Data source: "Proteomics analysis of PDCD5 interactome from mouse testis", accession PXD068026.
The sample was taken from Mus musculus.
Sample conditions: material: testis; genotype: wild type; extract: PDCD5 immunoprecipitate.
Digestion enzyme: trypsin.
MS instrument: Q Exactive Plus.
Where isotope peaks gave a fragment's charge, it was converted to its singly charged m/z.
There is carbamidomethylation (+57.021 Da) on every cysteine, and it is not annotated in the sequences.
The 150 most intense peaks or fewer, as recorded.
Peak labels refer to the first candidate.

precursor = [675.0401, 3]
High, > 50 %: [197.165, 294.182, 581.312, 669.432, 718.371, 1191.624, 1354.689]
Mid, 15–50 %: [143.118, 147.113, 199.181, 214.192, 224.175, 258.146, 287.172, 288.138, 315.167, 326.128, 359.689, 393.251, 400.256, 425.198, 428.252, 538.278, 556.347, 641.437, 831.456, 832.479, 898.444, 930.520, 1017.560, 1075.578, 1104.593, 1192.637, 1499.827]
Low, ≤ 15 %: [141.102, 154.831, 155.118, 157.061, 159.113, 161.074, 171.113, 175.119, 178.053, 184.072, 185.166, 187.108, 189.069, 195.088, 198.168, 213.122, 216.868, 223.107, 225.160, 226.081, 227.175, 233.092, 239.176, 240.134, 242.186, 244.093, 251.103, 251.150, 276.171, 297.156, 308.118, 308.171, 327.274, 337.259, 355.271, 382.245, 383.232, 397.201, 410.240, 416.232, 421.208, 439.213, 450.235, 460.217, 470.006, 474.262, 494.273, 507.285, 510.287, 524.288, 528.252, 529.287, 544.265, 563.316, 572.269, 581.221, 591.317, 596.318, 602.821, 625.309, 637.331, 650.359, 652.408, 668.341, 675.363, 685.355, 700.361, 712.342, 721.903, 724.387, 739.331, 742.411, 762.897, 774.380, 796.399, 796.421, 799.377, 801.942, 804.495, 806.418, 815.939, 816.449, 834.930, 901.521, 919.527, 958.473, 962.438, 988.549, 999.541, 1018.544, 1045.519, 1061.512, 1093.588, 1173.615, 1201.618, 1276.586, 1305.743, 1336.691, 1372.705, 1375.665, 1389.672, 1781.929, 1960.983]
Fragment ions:
143.118,internal LG-CO
147.113,y1
159.113,internal SV-CO
161.074,internal GM-CO
171.113,internal LG
187.108,internal SV
189.069,internal GM
195.088,internal HG
199.181,internal IL-CO
214.192,a2
223.107,internal YS-CO
224.175,b2-H2O
225.160,b2-NH3
227.175,internal IL
233.092,internal YS-H2O
240.134,internal LGS-H2O
242.186,b2
251.103,internal YS
251.150,internal LH
258.146,internal LGS
276.171,y2-H2O
288.138,internal GMV
294.182,y2
308.171,internal LHG
315.167,internal LGSG
326.128,internal HGM
327.274,a3
337.259,b3-H2O
355.271,b3
359.689,y6(2+)
393.251,y3
416.232,y7(2+)
421.208,internal SGIY
425.198,internal HGMV
439.213,internal LHGM
524.288,y4
556.347,b6
581.312,y5
596.318,y11(2+)
641.437,a7
652.408,b7-NH3
669.432,b7
718.371,y6
721.903,b14(2+)
762.897,y14(2+)
806.418,y15(2+)
815.939,b16(2+)
831.456,y7
834.930,y16(2+)
901.521,b9-H2O
919.527,b9
930.520,y8
988.549,b10-H2O
999.541,y9-H2O
1017.560,y9
1075.578,b11-H2O
1093.588,b11
1104.593,y10
1173.615,y11-H2O
1191.624,y11
1192.637,y11 iso1
1305.743,b13
1354.689,y12
1499.827,b15
1781.929,y17
Assignment: KILGSGIYSSSVLHGMVFK, 0.99
Modifications: none
Error: +0.6 ppm
Matched intensity: 68%
Bonds covered: 17 of 18
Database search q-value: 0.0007
Taxon: Mus musculus
Observed mass: 2022.098 Da
Stretches of unproven order: K1-I2